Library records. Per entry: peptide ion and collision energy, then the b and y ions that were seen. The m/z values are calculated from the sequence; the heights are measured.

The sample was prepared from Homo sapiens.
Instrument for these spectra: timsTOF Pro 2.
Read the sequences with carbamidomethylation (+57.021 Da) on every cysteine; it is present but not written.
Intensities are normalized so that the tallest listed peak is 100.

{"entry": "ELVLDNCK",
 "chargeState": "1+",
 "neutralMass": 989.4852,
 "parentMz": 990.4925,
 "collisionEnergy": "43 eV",
 "peaks": [[421.186,89,"y3"],[536.213,66,"y4"],[649.297,60,"y5"],[684.356,16,"b6"],[748.366,66,"y6"],[844.387,100,"b7"],[861.450,48,"y7"]]}

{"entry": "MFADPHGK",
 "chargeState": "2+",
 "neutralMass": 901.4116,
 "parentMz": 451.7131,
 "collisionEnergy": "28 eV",
 "peaks": [[341.193,99,"y3"],[350.153,82,"b3"],[438.246,100,"y4"],[465.180,82,"b4"],[553.273,71,"y5"],[624.310,62,"y6"],[771.378,64,"y7"]]}

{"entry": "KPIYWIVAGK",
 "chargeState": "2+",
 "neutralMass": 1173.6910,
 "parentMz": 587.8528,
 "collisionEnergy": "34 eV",
 "peaks": [[275.171,73,"y3"],[374.240,31,"y4"],[487.324,61,"y5"],[502.302,69,"b4"],[673.403,47,"y6"],[688.382,100,"b5"],[801.466,63,"b6"],[836.466,59,"y7"],[900.534,14,"b7"],[949.551,60,"y8"],[1046.603,34,"y9"]]}

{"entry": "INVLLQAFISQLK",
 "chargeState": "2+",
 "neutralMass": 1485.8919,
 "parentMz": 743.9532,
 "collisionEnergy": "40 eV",
 "peaks": [[475.287,58,"y4"],[553.371,81,"b5"],[735.440,100,"y6"],[934.536,58,"y8"],[1012.619,31,"b9"],[1047.620,49,"y9"]]}

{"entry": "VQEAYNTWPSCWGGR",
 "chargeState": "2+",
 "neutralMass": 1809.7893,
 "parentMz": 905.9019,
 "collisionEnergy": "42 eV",
 "peaks": [[428.214,94,"b4"],[475.241,100,"y4"],[722.304,71,"y6"],[806.368,91,"b7"],[819.357,74,"y7"],[1005.436,83,"y8"],[1220.527,59,"y10"]]}

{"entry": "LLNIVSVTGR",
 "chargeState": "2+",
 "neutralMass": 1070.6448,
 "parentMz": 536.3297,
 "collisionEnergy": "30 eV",
 "peaks": [[333.188,21,"y3"],[341.218,49,"b3"],[432.257,28,"y4"],[454.302,6,"b4"],[519.289,57,"y5"],[618.357,100,"y6"],[731.441,18,"y7"],[845.484,70,"y8"],[958.568,25,"y9"]]}